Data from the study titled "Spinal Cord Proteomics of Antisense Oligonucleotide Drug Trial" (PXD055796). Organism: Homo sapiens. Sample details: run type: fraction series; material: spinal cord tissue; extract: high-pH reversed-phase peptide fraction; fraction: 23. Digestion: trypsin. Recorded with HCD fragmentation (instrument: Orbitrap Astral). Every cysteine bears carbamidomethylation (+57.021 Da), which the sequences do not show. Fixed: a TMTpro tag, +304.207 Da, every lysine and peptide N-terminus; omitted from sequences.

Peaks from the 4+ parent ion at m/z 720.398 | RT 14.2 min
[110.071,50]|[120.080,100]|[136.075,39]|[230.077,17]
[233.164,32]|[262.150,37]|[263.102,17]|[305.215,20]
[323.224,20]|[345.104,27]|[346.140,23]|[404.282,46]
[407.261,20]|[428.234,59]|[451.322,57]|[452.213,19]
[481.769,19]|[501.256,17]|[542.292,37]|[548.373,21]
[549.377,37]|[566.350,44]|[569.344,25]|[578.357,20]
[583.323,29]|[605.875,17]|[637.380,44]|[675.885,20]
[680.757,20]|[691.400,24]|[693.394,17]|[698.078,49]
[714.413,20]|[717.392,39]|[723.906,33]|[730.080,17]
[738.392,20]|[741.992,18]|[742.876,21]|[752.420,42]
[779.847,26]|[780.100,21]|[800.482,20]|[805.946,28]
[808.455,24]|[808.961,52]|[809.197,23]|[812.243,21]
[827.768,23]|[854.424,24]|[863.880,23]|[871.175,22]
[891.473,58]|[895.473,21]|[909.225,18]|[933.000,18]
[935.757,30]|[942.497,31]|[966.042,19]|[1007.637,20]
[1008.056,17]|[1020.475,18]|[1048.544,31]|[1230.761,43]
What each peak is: immonium F (120.08), y1 (451.32), b13^2 (808.96), immonium H (110.07), b1 (404.28), y2 (566.35), y3 (637.38), b12^2 (752.42), immonium Y (136.08), b11^2 (723.91), b8^2 (583.32), tag ion (305.22), b5 (800.48)
Shortlist: {"VPLADMPHAPIGLYFDTVADK": 0.90}
Modified residues: only the fixed ones | Molecular formula: C121[13C]14H210N26[15N]4O36S | Monoisotopic mass: 2877.5596 Da | Matched intensity: 31% | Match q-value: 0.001 | Protein: Dual specificity protein phosphatase 14 (DUSP14, O95147)